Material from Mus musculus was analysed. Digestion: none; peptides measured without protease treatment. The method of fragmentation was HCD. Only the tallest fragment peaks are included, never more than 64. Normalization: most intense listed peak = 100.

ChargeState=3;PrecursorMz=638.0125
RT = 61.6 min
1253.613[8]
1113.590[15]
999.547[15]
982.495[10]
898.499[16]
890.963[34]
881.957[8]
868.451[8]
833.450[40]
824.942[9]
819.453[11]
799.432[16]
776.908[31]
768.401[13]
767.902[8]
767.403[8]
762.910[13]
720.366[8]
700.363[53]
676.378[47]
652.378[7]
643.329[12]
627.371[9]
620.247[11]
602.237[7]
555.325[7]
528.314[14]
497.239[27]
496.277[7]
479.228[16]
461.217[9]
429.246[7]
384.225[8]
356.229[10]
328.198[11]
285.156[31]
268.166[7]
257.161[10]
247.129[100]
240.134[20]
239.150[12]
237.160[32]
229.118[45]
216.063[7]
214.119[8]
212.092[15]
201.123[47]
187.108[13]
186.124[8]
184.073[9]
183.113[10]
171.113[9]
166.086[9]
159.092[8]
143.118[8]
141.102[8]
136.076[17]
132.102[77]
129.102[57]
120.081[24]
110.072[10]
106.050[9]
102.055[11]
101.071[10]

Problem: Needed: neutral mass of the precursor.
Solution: That works out to 1911.016 Da: (m/z − 1.00728) × 3.

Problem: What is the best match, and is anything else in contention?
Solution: KQATVGDVNTDRPGLLDL
Certainty: 99%

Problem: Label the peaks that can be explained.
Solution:
101.071	Imm-Q
120.081	b2-H2O²⁺
132.102	y1
143.118	GL-CO internal
171.113	GL internal
183.113	TV-H2O internal
186.124	VN-CO internal
201.123	TV internal
214.119	VN internal
229.118	y2-H2O
239.150	b2-H2O
240.134	b2-NH3
247.129	y2
257.161	b2
268.166	PGL internal
328.198	b3
429.246	b4
496.277	PGLLD internal
528.314	b5
627.371	y6
643.329	b12²⁺
700.363	b7
720.366	b14²⁺
767.902	b15-H2O²⁺
768.401	b15-NH3²⁺
776.908	b15²⁺
799.432	b8
824.942	b16-NH3²⁺
833.450	b16²⁺
881.957	b17-H2O²⁺
890.963	b17²⁺
898.499	y8
999.547	y9
1113.590	y10

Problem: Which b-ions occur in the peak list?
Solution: b2, b3, b4, b5, b7, b8, b12, b14, b15, b16 and b17.

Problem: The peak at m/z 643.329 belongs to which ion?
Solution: The peak at m/z 643.329 comes from b12²⁺, that is, the first 12 residues (KQATVGDVNTDR), charge 2+.